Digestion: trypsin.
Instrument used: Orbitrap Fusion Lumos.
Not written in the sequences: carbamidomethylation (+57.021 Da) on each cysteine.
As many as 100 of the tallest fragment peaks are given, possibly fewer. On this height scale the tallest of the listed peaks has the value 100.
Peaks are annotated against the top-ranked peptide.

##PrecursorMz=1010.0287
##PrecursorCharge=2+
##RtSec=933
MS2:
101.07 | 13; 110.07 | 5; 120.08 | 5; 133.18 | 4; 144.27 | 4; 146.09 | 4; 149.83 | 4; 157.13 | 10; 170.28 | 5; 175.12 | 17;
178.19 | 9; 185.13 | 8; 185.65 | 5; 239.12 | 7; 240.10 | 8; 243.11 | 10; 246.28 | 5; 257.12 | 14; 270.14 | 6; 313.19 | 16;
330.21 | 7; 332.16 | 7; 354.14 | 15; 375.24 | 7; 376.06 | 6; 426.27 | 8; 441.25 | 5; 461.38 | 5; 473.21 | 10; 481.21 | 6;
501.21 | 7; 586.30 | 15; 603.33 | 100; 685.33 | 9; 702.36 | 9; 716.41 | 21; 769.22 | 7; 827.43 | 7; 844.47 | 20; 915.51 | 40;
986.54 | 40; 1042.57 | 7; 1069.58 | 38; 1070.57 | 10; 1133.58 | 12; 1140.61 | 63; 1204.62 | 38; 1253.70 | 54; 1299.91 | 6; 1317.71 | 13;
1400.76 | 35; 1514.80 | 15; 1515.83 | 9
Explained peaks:
ion	m/z
y1	175.12
y3	375.24
y5	603.33
y6	716.41
y7	844.47
y8	915.51
y9	986.54
y10	1133.58
y11	1204.62
y12	1317.71
b2	185.13
b3	313.19
b4	441.25
b6	702.36
y5-NH3	586.30
y7-NH3	827.43
y10-CH4SO	1069.58
y11-CH4SO	1140.61
y12-CH4SO	1253.70
y13-CH4SO	1400.76
b6-NH3	685.33
a2	157.13
QN internal	243.11
QQ internal	257.12
LAM(ox) internal	332.16
imm. Q	101.07
imm. F	120.08
Possible identities:
- ALQQNFLAM(ox)AAQLPMSIR (99%)
Precursor error: -0.6 ppm | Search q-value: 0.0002 | Measured neutral mass: 2018.043 Da | Order taken from the database: A1-L2, N5-F6, P14-M15, S16-I17